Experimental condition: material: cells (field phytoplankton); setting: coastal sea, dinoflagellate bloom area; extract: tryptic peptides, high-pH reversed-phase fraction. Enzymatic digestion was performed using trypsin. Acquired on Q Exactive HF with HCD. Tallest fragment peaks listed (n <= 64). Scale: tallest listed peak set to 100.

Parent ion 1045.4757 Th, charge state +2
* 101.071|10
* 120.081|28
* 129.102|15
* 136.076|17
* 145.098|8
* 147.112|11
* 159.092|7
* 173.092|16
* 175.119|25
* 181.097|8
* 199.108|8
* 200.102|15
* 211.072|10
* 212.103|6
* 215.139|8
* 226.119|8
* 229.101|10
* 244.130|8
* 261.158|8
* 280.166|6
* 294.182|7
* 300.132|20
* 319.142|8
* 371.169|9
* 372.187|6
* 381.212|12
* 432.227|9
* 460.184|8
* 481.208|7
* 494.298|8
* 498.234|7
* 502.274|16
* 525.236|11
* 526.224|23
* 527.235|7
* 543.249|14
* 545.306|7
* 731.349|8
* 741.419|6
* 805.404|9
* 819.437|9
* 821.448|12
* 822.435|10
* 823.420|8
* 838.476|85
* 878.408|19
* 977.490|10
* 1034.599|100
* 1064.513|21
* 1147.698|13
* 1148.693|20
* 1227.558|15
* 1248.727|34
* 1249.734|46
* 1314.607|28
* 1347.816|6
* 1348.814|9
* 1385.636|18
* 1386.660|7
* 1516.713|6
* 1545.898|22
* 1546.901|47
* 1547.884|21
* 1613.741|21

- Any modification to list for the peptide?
  No modifications to list.

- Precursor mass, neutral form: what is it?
  Applying (m/z − 1.00728) × 2 yields 2088.937 Da.

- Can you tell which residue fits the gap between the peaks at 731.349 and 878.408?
  That is a gap of 147.059, so it matches phenylalanine (F) (residue mass 147.068).

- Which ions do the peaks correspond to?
    175.119 y1+ +R
  502.274 y4+ +QQA
  731.349 y6+ +ND
  878.408 y7+ +F
  977.490 y8+ +V
  1064.513 y9+ +S
  1227.558 y10+ +Y
  1314.607 y11+ +S
  1385.636 y12+ +A
  1516.713 y13+ +M
  1613.741 y14+ +P
  460.184 b5-NH3+
  319.142 FGN internal
  101.071 imm. Q
  120.081 imm. F
  136.076 imm. Y

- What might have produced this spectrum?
  ASFGNPMASYSVFNDQQAR
Assignment confidence: almost certain, 99%